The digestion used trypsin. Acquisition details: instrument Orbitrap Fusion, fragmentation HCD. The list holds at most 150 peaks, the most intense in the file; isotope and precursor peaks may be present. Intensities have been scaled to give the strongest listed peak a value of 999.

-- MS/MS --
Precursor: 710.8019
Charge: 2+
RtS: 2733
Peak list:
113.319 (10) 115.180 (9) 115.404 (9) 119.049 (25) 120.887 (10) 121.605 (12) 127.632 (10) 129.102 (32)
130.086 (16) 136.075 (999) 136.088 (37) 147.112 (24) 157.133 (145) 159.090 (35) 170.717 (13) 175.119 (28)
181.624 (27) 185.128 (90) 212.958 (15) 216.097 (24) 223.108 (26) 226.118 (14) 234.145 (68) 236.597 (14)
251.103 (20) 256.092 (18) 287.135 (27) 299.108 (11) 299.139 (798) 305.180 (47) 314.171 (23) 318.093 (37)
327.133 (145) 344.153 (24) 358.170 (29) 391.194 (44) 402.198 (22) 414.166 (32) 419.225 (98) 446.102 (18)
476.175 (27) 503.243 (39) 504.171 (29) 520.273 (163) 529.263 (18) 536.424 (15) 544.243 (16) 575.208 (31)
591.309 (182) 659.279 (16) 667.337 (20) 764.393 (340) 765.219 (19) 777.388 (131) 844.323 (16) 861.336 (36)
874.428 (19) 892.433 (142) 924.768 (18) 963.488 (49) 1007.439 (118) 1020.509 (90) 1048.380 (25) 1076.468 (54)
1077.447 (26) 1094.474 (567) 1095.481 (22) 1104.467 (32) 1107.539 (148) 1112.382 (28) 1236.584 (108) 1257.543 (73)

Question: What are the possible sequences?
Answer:
1. YYSDDWATNASK (confidence 99%)

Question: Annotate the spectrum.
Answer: y1-H2O at 129.10, y1-NH3 at 130.09, immonium Y at 136.08, y1 at 147.11, immonium W at 159.09, int. TN at 216.10, int. YS-CO at 223.11, y2 at 234.15, int. YS at 251.10, int. ATN at 287.14, a2 at 299.14, y3 at 305.18, int. SDD at 318.09, b2 at 327.13, int. ATNA at 358.17, y4-NH3 at 402.20, b3 at 414.17, y4 at 419.23, y5-NH3 at 503.24, int. SDDW at 504.17, y5 at 520.27, y6 at 591.31, y7 at 777.39, y9 at 1007.44, y10-H2O at 1076.47, y10-NH3 at 1077.45, y10 at 1094.47, y10 13C at 1095.48, y11 at 1257.54

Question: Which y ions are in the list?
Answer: y1, y2, y3, y4, y5, y6, y7, y9, y10 and y11.

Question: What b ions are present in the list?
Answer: b2 and b3.

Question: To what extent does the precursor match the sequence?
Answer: Theory gives m/z 710.8044; the error is then -3.5 ppm.